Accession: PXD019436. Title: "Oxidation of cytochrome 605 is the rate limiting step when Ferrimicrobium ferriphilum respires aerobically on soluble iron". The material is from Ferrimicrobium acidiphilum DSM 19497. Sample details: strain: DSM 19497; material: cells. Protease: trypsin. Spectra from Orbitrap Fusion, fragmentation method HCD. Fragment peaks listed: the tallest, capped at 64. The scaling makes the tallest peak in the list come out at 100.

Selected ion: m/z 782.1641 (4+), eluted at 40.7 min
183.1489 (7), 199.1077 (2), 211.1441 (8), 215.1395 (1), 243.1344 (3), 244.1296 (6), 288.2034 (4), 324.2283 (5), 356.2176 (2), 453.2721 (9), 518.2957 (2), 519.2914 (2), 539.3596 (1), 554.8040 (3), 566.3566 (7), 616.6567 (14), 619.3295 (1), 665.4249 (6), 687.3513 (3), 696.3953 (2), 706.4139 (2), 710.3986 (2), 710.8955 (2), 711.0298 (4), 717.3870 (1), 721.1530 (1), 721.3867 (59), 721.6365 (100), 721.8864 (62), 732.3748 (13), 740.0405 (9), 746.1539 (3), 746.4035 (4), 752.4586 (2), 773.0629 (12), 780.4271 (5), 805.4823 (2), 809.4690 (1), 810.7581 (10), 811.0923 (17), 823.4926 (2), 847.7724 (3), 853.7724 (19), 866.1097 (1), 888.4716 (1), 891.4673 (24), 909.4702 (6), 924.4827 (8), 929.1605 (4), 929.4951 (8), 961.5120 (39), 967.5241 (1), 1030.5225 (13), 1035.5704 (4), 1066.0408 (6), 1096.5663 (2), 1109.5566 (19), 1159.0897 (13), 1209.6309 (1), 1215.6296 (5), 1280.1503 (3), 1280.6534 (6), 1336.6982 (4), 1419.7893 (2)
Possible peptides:
1. SGVPLLEIVSAPDIRDPEEAKEYVTELR (firm, 99%)
Modified residues: none | Formula: C138H225N35O47 | Share of listed intensity explained: 94% | Backbone bonds with an ion: 19 of 27 | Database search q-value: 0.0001 | Species: Ferrimicrobium acidiphilum | Neutral mass: 3124.627 Da | Stretches of unproven order: S1-G2, P12-D13, I14-D16, P17-E18, Y23-V24, T25-E26, L27-R28
Peak identities:
mz,ion
288.2034,y2
518.2957,y4
780.4271,y6
909.4702,y7
519.2914,y8(2+)
554.8040,y9(2+)
619.3295,y10(2+)
732.3748,y12(2+)
924.4827,y15(2+)
616.6567,y15(3+)
1030.5225,y17(2+)
687.3513,y17(3+)
1066.0408,y18(2+)
711.0298,y18(3+)
1109.5566,y19(2+)
740.0405,y19(3+)
1159.0897,y20(2+)
773.0629,y20(3+)
1215.6296,y21(2+)
810.7581,y21(3+)
1280.1503,y22(2+)
853.7724,y22(3+)
1336.6982,y23(2+)
891.4673,y23(3+)
929.1605,y24(3+)
961.5120,y25(3+)
721.3867,y25(4+)
746.1539,y26(4+)
244.1296,b3
696.3953,b7
183.1489,int. PL-CO
211.1441,int. PL
215.1395,int. LE-CO
243.1344,int. LE
324.2283,int. PLL
356.2176,int. LLE
453.2721,int. PLLE
566.3566,int. PLLEI
665.4249,int. PLLEIV
721.6365,y25(4+)+i
721.8864,y25(4+)+2i
746.4035,y26(4+)+i
811.0923,y21(3+)+i
929.4951,y24(3+)+i
1280.6534,y22(2+)+i